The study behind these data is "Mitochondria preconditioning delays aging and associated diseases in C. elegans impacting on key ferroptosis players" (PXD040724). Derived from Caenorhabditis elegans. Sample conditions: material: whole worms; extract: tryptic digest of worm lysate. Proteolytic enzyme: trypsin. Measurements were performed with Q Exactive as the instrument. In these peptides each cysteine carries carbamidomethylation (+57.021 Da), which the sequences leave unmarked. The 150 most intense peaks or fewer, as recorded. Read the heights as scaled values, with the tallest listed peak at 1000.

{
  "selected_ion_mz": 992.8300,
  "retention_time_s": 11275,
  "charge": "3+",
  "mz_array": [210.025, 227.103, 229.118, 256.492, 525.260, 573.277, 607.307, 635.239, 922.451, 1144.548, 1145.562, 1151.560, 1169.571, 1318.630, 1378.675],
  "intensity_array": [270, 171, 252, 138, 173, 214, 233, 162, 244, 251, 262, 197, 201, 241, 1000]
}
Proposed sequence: EVLPEASFIFTNHIPLMDFPAPTFDK
P(correct): 0.60
Other contenders: none in contention
Labelled peaks:
227.10,internal PE
229.12,b2
607.31,y5
922.45,y8
1169.57,y20(2+)
1378.68,y12